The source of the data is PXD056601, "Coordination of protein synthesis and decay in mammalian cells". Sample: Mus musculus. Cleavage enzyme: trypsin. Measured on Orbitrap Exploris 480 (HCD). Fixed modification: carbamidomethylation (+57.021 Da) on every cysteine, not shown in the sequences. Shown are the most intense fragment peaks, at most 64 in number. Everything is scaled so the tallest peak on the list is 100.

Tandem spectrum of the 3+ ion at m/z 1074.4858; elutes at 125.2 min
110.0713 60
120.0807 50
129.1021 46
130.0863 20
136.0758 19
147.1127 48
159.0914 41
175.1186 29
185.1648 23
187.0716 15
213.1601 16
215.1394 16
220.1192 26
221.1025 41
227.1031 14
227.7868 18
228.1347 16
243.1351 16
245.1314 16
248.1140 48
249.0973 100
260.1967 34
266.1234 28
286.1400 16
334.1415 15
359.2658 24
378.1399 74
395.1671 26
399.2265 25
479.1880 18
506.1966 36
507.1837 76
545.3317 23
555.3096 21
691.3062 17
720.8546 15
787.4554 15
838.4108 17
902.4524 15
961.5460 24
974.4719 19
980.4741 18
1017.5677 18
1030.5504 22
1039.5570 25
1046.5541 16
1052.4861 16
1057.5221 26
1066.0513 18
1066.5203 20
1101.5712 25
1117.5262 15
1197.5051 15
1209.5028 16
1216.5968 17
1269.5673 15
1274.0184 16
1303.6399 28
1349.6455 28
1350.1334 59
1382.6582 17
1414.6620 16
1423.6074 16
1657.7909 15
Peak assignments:
147.1127: y1 +K
260.1967: y2 +I
359.2658: y3 +V
545.3317: y5 +GE
787.4554: y7 +EL
1030.5504: y10 +GAD
1101.5712: y11 +A
1216.5968: y12 +D
1303.6399: y13 +S
720.8546: y14 2+ +H
1349.6455: y24 2+
266.1234: b2 +QH
395.1671: b3 +E
129.1021: y1-H2O
130.0863: y1-NH3
248.1140: b2-H2O
249.0973: b2-NH3
378.1399: b3-NH3
506.1966: b4-H2O
507.1837: b4-NH3
1209.5028: b21-NH3 2+
1274.0184: b22-NH3 2+
185.1648: internal VI-CO
187.0716: internal DA
213.1601: internal VI
215.1394: internal EL-CO
227.1031: internal EP
243.1351: internal EL
286.1400: internal GEV
399.2265: internal LGEV
110.0713: imm H
120.0807: imm F
159.0914: imm W
Top hit: QHEEPESFFTWFTDHSDAGADELGEVIK (0.90)
Theoretical neutral mass: 3220.4262 Da | Matched intensity: 62% | Taxon: Mus musculus | Residues the ladder does not order: Q1-H2, P5-D14, G19-D21, E22-L23, G24-E25